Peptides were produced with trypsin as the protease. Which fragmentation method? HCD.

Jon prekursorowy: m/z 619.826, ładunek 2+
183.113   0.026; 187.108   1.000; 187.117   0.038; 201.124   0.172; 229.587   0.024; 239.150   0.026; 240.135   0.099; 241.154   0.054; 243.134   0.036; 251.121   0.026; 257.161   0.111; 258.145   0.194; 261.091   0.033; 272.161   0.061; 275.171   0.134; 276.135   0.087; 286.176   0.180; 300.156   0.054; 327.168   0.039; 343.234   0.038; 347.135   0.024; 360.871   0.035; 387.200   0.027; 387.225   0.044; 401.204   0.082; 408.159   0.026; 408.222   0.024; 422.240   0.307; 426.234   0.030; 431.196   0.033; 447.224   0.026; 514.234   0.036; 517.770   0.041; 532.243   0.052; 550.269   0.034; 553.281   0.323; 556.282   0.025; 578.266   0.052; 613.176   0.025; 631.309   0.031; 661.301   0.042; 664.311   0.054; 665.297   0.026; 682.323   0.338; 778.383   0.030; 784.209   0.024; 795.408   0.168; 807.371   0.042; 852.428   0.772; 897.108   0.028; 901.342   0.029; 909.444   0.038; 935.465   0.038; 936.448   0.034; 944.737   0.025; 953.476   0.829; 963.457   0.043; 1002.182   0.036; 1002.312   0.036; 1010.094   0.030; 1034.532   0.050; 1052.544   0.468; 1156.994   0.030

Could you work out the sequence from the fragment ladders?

For precursor m/z 619.826 and charge 2+: neutral mass 1237.637 Da.

y ladder, starting at 19.018 for water plus a proton, read from the C-terminus:
y2 275.171: +256.153 = tentatively K + Q, order unknown
y3 422.240: +147.069 = F
y4 553.281: +131.041 = M
y5 682.323: +129.042 = E
y6 795.408: +113.085 = L/I
y7 852.428: +57.020 = G
y8 953.476: +101.048 = T
y9 1052.544: +99.068 = V
Last y ion to MH+: 186.10 = tentatively S + V, order unknown

Starting from a proton (1.007), the b series reads from the N-terminus:
b2 187.108: +186.101 = tentatively S + V, order unknown
b3 286.176: +99.068 = V
b4 387.225: +101.049 = T

What the steps support is <186.101>VTGLEMF<256.153>; they leave the rest open. Any L could be I.

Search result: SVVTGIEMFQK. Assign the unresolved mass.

SV accounts for the 186.101 gap (calc. 186.100).
QK accounts for the 256.153 gap (calc. 256.154).
Whole peptide: calculated 1237.638 Da, measured 1237.637.

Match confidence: confident
Identified fragments:
- 183.113: internal-VT-H2O
- 187.108: b2+
- 201.124: internal-VT
- 243.134: internal-IE
- 257.161: y2-H2O+
- 258.145: y2-NH3+
- 261.091: internal-EM
- 272.161: internal-TGI
- 275.171: y2+
- 276.135: internal-FQ
- 286.176: b3+
- 300.156: internal-GIE
- 387.225: b4+
- 401.204: internal-TGIE
- 408.159: internal-EMF
- 422.240: y3+
- 426.234: b5-H2O+
- 431.196: internal-GIEM
- 517.770: y9-H2O++
- 553.281: y4+
- 664.311: y5-H2O+
- 665.297: y5-NH3+
- 682.323: y5+
- 778.383: y6-NH3+
- 795.408: y6+
- 852.428: y7+
- 935.465: y8-H2O+
- 936.448: y8-NH3+
- 953.476: y8+
- 1034.532: y9-H2O+
- 1052.544: y9+